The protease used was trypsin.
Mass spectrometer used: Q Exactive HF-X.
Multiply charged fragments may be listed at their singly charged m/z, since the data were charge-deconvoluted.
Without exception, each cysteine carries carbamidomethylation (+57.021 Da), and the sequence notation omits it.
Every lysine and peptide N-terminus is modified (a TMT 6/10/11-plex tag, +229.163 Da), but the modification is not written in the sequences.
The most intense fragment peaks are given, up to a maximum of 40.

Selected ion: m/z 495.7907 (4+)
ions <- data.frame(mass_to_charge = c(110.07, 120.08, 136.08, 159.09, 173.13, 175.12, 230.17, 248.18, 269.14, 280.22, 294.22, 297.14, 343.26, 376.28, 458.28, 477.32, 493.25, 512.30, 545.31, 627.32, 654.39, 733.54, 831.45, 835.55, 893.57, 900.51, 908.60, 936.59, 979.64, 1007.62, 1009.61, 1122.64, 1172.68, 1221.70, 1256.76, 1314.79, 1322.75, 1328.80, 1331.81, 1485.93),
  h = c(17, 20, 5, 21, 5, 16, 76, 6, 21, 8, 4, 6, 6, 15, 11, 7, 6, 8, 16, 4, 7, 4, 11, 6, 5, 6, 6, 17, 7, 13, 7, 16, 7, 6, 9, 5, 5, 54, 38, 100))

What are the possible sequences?
- IN[+0.9840]SITVDNCKK 99%

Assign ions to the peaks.
230.17 cleaved tag, 343.26 b1, 376.28 y1, 458.28 b2, 545.31 b3, 733.54 y2, 893.57 y3, 1122.64 y5, 1221.70 y6, 1322.75 y7